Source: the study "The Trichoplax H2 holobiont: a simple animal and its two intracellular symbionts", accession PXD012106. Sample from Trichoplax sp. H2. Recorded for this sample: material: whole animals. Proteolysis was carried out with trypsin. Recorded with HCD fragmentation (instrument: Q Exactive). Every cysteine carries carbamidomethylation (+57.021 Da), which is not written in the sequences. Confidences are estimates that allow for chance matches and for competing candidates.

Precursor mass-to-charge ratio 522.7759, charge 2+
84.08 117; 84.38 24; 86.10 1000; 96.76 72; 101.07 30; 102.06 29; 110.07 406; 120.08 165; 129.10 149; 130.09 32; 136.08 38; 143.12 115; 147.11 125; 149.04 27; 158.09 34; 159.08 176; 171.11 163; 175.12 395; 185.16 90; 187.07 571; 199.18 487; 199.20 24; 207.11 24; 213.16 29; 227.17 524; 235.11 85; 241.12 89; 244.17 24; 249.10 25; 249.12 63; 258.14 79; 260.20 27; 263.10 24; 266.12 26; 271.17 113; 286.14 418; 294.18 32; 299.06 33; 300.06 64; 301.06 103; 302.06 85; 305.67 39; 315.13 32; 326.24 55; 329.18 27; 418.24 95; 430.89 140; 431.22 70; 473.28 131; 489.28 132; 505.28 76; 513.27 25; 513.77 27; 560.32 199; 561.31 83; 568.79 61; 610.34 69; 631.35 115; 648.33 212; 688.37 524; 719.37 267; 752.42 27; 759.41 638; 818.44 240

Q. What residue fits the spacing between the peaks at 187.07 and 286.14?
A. The step is 99.07; valine (V) has residue mass 99.07 and matches it.

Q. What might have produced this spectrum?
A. {"DAVAGAAATAAR": "99%"}

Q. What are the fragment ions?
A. 175.12 is y1, 418.24 is y4, 489.28 is y5, 560.32 is y6, 631.35 is y7, 688.37 is y8, 759.41 is y9, 187.07 is b2, 286.14 is b3, 158.09 is y1-NH3, 159.08 is a2, 258.14 is a3, 513.77 is precursor-H2O^2

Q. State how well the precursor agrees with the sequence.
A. We calculate m/z 522.7753, so the error is +1.2 ppm.

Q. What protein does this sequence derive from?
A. Secretory carrier-associated membrane protein (TRIADDRAFT_54284, B3RRL4, Trichoplax adhaerens), residues 317 to 328.

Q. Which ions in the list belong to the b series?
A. b2 and b3.

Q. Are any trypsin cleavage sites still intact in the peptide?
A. Missed cleavages: none.